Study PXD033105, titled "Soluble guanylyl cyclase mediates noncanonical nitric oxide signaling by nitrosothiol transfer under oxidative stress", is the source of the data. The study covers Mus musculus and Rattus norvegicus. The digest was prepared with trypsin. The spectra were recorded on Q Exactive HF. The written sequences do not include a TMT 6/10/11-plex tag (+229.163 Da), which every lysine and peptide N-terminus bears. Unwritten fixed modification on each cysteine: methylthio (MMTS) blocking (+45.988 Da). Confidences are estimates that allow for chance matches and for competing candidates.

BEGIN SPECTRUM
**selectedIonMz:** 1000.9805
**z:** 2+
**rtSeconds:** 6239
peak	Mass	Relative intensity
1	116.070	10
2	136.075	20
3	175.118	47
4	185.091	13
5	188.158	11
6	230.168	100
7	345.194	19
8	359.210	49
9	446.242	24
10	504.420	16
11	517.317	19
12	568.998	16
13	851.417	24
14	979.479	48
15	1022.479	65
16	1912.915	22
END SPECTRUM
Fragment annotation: 175.118 y1 +R; 851.417 y7; 979.479 y8 +Q; 359.210 b1 +E; 446.242 b2 +S; 1022.479 b8; 517.317 a3; 185.091 int PS; 136.075 imm(Y); 230.168 tag ion
Top candidate: ESVSTSSDQPSYSLER [90%]
PTMs: only the fixed ones; Molecular formula: C80[13C]4H134N21[15N]O34; Theoretical neutral mass: 1999.9537 Da; Precursor mass error: -3.6 ppm; Share of listed intensity explained: 81%; Cleavages seen: 5 of 15; Precursor neutral mass: 1999.946 Da